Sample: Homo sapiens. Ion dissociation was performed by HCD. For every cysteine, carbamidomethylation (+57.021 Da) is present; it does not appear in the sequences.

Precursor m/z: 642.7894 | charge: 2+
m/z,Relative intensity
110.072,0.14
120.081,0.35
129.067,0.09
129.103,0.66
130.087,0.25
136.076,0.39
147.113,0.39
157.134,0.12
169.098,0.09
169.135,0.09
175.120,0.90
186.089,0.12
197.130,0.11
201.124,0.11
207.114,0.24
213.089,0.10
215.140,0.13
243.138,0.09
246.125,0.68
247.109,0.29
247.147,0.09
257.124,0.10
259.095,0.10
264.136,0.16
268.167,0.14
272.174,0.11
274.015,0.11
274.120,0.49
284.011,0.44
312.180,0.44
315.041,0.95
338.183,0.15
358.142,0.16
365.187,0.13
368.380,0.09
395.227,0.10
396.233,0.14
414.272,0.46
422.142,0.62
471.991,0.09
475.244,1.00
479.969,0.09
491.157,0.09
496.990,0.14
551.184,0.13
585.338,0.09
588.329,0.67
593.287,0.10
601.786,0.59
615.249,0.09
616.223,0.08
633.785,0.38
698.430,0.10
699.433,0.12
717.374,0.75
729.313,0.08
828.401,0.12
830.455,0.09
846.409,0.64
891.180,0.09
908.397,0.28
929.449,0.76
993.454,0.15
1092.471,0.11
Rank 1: QYM[Oxidation]EEIYHR [almost certain, 99%]
PTMs: oxidation on M3
Monoisotopic mass: 1283.5605 Da
Precursor mass error: +2.9 ppm
Bonds covered: 7 of 8
Measured neutral mass: 1283.564 Da
Stretches of unproven order: Q1-Y2
Annotation: immonium H at 110.072, immonium Y at 136.076, y1 at 175.120, int EI-CO at 215.140, int EI at 243.138, int EE at 259.095, a2 at 264.136, b2-H2O at 274.120, y2 at 312.180, b3-NH3 at 422.142, y3 at 475.244, b4-NH3 at 551.184, y4 at 588.329, prec-H2O^2 at 633.785, y5 at 717.374, y6-H2O at 828.401, y6 at 846.409, y7-CH4SO at 929.449, y7 at 993.454